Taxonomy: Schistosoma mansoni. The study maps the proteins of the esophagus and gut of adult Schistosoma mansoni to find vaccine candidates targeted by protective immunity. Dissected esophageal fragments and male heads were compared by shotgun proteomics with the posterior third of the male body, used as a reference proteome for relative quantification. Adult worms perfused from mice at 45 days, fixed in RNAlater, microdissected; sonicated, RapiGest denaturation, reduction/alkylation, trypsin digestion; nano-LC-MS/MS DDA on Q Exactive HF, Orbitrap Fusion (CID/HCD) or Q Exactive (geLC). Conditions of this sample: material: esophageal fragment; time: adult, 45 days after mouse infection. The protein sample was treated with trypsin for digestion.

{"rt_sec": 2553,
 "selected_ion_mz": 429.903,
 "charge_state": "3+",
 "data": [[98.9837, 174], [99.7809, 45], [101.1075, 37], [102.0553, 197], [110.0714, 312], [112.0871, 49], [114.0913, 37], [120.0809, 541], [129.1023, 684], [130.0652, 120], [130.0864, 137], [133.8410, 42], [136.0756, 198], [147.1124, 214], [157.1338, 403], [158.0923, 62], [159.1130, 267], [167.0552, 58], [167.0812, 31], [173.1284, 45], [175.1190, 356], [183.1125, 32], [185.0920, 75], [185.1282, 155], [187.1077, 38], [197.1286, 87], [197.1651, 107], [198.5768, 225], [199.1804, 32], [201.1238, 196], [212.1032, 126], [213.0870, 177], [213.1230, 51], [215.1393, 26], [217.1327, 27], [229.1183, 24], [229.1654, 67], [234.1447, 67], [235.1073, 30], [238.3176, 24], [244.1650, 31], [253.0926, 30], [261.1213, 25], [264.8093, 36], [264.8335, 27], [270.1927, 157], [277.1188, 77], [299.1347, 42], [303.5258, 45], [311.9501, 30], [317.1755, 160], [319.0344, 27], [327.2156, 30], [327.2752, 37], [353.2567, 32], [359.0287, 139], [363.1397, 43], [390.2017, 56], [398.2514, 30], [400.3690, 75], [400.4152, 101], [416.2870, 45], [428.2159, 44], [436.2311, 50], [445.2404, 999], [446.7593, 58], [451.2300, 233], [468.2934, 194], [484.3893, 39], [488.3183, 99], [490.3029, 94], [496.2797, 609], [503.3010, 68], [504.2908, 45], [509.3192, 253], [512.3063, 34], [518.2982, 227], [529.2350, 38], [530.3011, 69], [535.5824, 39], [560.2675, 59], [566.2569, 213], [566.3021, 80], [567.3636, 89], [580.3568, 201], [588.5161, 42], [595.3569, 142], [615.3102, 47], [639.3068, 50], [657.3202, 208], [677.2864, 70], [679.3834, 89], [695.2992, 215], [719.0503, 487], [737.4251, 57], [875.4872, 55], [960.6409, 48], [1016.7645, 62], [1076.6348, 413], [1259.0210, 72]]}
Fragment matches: y4+ 445.2404 | y1-H2O+ 129.1023 | immonium F 120.0809 | b4+ 518.2982 | y1+ 147.1124 | y6+ 657.3202 | immonium E 102.0553 | y1-NH3+ 130.0864 | a4+ 490.3029 | y2+ 234.1447 | y5+ 560.2675 | int(IFE) 390.2017 | y6-H2O+ 639.3068 | y4-NH3+ 428.2159 | int(PNS) 299.1347 | a1+ 101.1075
Top candidate: KIFEIPDPNSK (prob. 99%)
PTMs: none
Calculated mass: 1286.6871 Da
Cleavages seen: 6 of 10
From protein: LTD domain-containing protein (A0A5K4FB57)
Protein positions: 462-472
Residues the ladder does not order: K1-E4, P8-N9
Likely co-fragmented peptide: RLPEVEDFER/3 at m/z 430.55, with y1+ 175.1190 | b2+ 270.1927 | y3+ 451.2300 | y4+ 566.2569 | b5+ 595.3569 | y5+ 695.2992